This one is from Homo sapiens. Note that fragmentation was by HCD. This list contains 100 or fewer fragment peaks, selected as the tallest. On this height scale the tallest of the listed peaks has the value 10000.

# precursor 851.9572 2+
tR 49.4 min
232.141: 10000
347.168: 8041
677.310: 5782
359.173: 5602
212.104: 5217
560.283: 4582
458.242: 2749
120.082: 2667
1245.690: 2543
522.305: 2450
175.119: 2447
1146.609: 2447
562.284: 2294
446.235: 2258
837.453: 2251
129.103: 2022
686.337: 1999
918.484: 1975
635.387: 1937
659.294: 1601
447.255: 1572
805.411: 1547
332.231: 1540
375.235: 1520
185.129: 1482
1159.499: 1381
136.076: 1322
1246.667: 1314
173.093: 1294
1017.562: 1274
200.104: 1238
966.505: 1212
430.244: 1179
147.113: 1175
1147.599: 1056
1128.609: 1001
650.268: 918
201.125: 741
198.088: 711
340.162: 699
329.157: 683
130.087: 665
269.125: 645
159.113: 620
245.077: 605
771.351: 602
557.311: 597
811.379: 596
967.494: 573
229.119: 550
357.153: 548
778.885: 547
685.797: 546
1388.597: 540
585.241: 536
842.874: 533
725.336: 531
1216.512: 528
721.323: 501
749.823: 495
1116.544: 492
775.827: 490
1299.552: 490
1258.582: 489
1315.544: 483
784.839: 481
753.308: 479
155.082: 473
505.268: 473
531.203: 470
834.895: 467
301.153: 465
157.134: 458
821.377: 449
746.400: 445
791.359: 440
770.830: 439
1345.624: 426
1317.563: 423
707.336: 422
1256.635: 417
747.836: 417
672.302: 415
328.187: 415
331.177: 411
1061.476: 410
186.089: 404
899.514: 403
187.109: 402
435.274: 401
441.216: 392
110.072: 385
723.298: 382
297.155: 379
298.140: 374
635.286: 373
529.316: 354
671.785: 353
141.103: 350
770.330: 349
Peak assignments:
y1 +K 147.11
y3 +GK 332.23
y4 +D 447.26
y5 +D 562.28
y6 +N(deam) 677.31
y7 +K 805.41
y8 +I 918.48
y9 +V 1017.56
y10 +E 1146.61
y11 +V 1245.69
y13++ +FV 746.40
b2 +PN 212.10
b3 +F 359.17
b4 +V 458.24
b5 +V 557.31
b11 1256.64
b12++ +D 686.34
y1-H2O 129.10
y1-NH3 130.09
y6-H2O 659.29
y10-H2O 1128.61
b4-NH3 441.22
a3 331.18
a4 430.24
a5 529.32
internal DGK 301.15
internal VVE 328.19
immonium F 120.08
Peptide: PNFVVEVIKN(deam)DDGKK (secure, 99%)
Modifications: deamidation on N10; Chemical formula: C76H123N19O25; Error: +3.6 ppm; Matched intensity: 41%; Protein: Complement component 1 Q subcomponent-binding protein, mitochondrial (C1QBP, Q07021); Organism: Homo sapiens; Measured neutral mass: 1701.900 Da; Residues the ladder does not order: P1-N2, G13-K14